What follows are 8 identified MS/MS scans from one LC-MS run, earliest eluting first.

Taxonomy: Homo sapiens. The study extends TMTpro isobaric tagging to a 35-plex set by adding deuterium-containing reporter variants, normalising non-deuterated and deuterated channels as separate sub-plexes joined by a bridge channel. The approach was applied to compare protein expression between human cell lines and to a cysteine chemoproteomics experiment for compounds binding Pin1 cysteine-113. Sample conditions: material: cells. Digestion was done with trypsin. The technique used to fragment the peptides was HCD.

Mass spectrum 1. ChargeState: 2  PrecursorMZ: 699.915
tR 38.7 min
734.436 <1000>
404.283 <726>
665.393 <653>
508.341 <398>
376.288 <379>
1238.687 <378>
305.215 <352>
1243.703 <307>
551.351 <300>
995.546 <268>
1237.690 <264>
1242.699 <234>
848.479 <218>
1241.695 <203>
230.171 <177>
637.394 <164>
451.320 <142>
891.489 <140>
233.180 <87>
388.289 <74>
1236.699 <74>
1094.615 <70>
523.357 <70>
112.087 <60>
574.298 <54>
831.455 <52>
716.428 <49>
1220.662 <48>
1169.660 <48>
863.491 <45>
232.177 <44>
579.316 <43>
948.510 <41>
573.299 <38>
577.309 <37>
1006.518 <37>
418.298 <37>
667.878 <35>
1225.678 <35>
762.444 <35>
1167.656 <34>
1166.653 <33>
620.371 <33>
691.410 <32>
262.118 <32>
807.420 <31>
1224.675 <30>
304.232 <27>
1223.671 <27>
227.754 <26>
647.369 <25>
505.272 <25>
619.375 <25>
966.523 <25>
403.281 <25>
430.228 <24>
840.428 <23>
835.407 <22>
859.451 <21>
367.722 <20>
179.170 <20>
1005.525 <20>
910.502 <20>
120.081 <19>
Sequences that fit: {"(+304.21)-VFNPEGK(+304.21)": 0.99}
Modified residues: a TMTpro tag on the N-terminus and a TMTpro tag on K7 | Source protein: General transcription factor 3C polypeptide 4 (GTF3C4, Q9UKN8)
Ions assigned:
451.320  y1
508.341  y2
734.436  y4
367.722  y4^2+
848.479  y5
995.546  y6
404.283  b1
551.351  b2
665.393  b3
762.444  b4
891.489  b5
948.510  b6
619.375  y3-18
716.428  y4-18
831.455  y5-17
376.288  a1
523.357  a2
863.491  a5
262.118  int(FN)
120.081  imm(F)
305.215  whole tag

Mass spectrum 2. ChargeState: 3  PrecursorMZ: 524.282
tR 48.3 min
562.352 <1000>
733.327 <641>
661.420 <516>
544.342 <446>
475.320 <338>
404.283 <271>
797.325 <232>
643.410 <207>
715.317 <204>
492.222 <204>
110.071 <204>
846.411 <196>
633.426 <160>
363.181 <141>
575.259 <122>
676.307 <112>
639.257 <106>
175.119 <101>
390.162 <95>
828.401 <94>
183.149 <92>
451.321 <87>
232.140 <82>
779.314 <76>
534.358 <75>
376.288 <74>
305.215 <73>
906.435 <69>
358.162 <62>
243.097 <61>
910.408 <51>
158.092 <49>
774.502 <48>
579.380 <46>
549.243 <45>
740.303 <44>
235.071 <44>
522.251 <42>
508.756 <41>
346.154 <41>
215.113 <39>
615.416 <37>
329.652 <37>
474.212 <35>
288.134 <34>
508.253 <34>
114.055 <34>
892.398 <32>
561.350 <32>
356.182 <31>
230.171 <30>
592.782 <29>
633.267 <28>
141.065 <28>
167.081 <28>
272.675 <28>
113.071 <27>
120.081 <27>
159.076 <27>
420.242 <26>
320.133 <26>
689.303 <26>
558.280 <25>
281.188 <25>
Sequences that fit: {"(+304.21)-VASVLGTM(+15.99)EMGR": 0.99}
Modified residues: a TMTpro tag on the N-terminus and oxidation on M8 | Source protein: Aflatoxin B1 aldehyde reductase member 2 (AKR7A2, O43488)
Ions assigned:
175.119  y1
232.140  y2
363.181  y3
492.222  y4
639.257  y5
320.133  y5^2+
740.303  y6
797.325  y7
910.408  y8
404.283  b1
475.320  b2
562.352  b3
661.420  b4
774.502  b5
158.092  y1-17
215.113  y2-17
346.154  y3-17
474.212  y4-18
575.259  y5-64
288.134  y5-64^2+
676.307  y6-64
733.327  y7-64
779.314  y7-18
390.162  y7-18^2+
846.411  y8-64
892.398  y8-18
544.342  b3-18
643.410  b4-18
376.288  a1
534.358  a3
633.426  a4
141.065  int(AS-18)
159.076  int(AS)
305.215  whole tag

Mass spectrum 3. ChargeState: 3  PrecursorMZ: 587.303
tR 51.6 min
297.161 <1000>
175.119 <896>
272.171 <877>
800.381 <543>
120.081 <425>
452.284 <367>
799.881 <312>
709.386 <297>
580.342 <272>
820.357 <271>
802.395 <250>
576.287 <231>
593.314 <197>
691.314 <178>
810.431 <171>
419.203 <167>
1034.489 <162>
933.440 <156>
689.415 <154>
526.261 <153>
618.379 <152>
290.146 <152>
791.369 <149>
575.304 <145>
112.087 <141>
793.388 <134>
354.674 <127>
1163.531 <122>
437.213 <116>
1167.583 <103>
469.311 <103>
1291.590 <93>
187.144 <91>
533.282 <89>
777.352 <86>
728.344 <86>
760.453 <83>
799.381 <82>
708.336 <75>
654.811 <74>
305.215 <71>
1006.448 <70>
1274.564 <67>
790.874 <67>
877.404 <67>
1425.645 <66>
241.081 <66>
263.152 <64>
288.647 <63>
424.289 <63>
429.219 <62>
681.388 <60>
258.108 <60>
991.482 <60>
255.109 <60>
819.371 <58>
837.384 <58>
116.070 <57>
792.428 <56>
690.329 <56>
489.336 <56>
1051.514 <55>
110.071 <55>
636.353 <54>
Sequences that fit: {"(+304.21)-FQDRSNPGTFMR": 0.90}
Modified residues: a TMTpro tag on the N-terminus | Source protein: A-kinase anchor protein 8 (AKAP8, O43823)
Ions assigned:
175.119  y1
354.674  y6^2+
654.811  y11^2+
452.284  b1
580.342  b2
575.304  b7^2+
793.388  b11^2+
690.329  y6-18
691.314  y6-17
1163.531  y10-17
1291.590  y11-17
424.289  a1
112.087  imm(R-17)
120.081  imm(F)
305.215  whole tag

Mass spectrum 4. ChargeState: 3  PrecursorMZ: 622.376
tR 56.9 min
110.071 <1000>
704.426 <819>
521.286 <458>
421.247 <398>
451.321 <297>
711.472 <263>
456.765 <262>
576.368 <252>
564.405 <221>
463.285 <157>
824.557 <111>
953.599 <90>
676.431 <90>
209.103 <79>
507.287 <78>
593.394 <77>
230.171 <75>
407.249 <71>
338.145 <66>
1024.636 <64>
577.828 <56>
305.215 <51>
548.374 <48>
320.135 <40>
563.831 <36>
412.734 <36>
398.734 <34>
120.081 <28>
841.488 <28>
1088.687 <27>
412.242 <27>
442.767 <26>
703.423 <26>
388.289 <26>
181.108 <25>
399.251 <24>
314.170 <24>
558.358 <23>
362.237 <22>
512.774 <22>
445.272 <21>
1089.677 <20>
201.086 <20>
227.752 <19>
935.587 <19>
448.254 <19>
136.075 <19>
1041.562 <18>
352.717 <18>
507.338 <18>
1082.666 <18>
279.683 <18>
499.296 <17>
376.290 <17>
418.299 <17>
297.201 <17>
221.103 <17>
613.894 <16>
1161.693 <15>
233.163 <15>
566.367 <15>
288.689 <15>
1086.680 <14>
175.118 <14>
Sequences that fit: {"(+304.21)-GTLQHAEIFLK(+304.21)": 0.99}
Modified residues: a TMTpro tag on the N-terminus and a TMTpro tag on K11 | Source protein: Cystathionine gamma-lyase (CTH, P32929)
Ions assigned:
451.321  y1
564.405  y2
711.472  y3
824.557  y4
953.599  y5
1024.636  y6
1161.693  y7
362.237  b1
463.285  b2
576.368  b3
704.426  b4
841.488  b5
421.247  b5^2+
456.765  b6^2+
1041.562  b7
521.286  b7^2+
577.828  b8^2+
935.587  y5-18
445.272  b2-18
558.358  b3-18
412.242  b5-18^2+
412.734  b5-17^2+
448.254  b6-17^2+
512.774  b7-17^2+
548.374  a3
676.431  a4
181.108  int(HA-28)
201.086  int(AE)
209.103  int(HA)
314.170  int(AEI)
320.135  int(HAE-18)
338.145  int(HAE)
110.071  imm(H)
120.081  imm(F)
305.215  whole tag

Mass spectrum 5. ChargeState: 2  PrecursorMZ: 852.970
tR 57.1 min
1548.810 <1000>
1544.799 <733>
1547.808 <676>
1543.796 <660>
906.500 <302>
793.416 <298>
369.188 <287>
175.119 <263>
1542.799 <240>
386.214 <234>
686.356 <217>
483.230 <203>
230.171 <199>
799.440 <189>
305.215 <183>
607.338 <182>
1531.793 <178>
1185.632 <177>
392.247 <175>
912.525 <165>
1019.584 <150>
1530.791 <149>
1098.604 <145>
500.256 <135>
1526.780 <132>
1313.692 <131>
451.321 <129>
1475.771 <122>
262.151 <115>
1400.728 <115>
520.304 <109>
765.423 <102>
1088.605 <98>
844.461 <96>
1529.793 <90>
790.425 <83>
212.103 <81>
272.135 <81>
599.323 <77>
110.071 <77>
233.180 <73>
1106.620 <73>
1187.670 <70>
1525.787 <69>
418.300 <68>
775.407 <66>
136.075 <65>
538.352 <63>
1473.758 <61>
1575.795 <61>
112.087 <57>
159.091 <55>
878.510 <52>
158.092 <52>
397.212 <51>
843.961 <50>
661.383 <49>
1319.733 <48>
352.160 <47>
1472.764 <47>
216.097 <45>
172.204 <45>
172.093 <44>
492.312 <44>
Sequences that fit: {"(+304.21)-SQSWILSVNPNR": 0.99}
Modified residues: a TMTpro tag on the N-terminus | Source protein: Testis-expressed protein 10 (TEX10, Q9NXF1)
Ions assigned:
175.119  y1
386.214  y3
500.256  y4
599.323  y5
686.356  y6
799.440  y7
912.525  y8
1098.604  y9
1185.632  y10
1313.692  y11
392.247  b1
520.304  b2
607.338  b3
793.416  b4
906.500  b5
1019.584  b6
1106.620  b7
1319.733  b9
158.092  y1-17
272.135  y2-17
369.188  y3-17
483.230  y4-17
775.407  b4-18
1088.605  b7-18
1187.670  b8-18
492.312  a2
765.423  a4
878.510  a5
843.961  p-18^2+
844.461  p-17^2+
212.103  int(NP)
216.097  int(QS)
112.087  imm(R-17)
159.091  imm(W)
305.215  whole tag

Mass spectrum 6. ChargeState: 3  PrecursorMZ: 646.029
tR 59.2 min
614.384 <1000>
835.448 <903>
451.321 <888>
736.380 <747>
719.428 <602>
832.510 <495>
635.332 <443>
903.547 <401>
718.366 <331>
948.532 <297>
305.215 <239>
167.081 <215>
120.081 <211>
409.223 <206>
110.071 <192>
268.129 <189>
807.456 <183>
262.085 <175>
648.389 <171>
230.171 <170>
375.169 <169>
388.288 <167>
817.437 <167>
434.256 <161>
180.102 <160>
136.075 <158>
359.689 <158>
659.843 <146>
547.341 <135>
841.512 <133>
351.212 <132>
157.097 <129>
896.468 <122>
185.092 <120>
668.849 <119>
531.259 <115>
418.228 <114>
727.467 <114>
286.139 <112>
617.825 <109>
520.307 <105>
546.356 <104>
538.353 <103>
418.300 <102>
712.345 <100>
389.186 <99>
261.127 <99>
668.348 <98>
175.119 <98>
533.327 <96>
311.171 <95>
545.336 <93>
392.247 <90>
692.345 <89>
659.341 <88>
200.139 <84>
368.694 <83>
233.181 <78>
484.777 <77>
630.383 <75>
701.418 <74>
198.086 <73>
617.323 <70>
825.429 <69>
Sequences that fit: {"(+304.21)-SQDTVLM(+15.99)NLYK(+304.21)": 0.99}
Modified residues: a TMTpro tag on the N-terminus, oxidation on M7 and a TMTpro tag on K11 | Source protein: Pre-rRNA-processing protein TSR1 homolog (TSR1, Q2NL82)
Ions assigned:
451.321  y1
614.384  y2
727.467  y3
841.512  y4
392.247  b1
520.307  b2
635.332  b3
736.380  b4
835.448  b5
948.532  b6
617.323  b3-18
718.366  b4-18
817.437  b5-18
807.456  a5
261.127  int(LM(+15.99))
262.085  int(M(+15.99)N)
375.169  int(LM(+15.99)N)
136.075  imm(Y)
305.215  whole tag

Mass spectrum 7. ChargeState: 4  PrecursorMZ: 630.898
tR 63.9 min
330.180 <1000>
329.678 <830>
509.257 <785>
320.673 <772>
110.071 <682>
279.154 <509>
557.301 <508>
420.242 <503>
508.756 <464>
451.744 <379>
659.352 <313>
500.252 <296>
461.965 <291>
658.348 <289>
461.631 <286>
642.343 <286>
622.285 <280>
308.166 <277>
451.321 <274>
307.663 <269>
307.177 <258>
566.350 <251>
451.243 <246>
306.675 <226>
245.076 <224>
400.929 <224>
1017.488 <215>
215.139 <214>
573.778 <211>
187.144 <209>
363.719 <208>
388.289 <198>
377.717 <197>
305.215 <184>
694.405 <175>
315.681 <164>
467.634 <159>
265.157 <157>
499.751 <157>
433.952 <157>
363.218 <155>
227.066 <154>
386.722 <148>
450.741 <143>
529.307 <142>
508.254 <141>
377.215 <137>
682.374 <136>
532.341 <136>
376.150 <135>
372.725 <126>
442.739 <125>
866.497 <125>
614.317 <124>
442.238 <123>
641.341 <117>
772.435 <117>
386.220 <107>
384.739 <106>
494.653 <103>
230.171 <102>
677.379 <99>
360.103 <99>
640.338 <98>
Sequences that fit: {"(+304.21)-LNVHK(+304.21)VTVLTLQDK(+304.21)": 0.90}
Modified residues: a TMTpro tag on the N-terminus, a TMTpro tag on K5 and a TMTpro tag on K14 | Source protein: SUMO-activating enzyme subunit 2 (UBA2, Q9UBT2)
Ions assigned:
451.321  y1
566.350  y2
694.405  y3
532.341  b2
384.739  b4^2+
400.929  b5^3+
433.952  b6^3+
467.634  b7^3+
677.379  y3-17
110.071  imm(H)
305.215  whole tag

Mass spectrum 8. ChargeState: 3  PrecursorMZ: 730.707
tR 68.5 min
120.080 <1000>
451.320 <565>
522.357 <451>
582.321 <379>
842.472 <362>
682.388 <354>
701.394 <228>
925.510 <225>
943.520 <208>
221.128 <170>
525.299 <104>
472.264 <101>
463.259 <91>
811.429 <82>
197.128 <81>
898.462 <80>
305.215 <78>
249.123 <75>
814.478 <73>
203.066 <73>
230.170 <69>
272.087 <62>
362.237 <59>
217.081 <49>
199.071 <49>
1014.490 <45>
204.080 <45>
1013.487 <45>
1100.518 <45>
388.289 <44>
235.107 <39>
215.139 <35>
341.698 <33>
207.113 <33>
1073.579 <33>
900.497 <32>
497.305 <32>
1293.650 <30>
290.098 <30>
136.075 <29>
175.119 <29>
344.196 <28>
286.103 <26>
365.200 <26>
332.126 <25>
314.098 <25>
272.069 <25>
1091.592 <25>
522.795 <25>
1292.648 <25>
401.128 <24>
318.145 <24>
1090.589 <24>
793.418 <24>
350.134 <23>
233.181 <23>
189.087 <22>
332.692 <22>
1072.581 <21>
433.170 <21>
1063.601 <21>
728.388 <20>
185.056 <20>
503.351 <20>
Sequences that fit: {"(+304.21)-GYGFITFSDSEC(+57.02)AK(+304.21)": 0.99}
Modified residues: a TMTpro tag on the N-terminus, carbamidomethylation on C12 and a TMTpro tag on K14 | Source protein: RNA-binding protein 39 (RBM39, Q14498)
Ions assigned:
451.320  y1
522.357  y2
682.388  y3
341.698  y3^2+
811.429  y4
898.462  y5
1013.487  y6
1100.518  y7
362.237  b1
525.299  b2
582.321  b3
842.472  b5
943.520  b6
1090.589  b7
1292.648  b9
793.418  y4-18
925.510  b6-18
1072.581  b7-18
497.305  a2
814.478  a5
185.056  int(SD-18)
189.087  int(SE-28)
197.128  int(IT-18)
199.071  int(SE-18)
203.066  int(SD)
207.113  int(FS-28)
215.139  int(IT)
217.081  int(SE)
221.128  int(TF-28)
235.107  int(FS)
249.123  int(TF)
272.087  int(SDS-18)
290.098  int(SDS)
332.126  int(FSD-18)
350.134  int(FSD)
120.080  imm(F)
136.075  imm(Y)
305.215  whole tag
1014.490  y6 isotope
1091.592  b7 isotope
1293.650  b9 isotope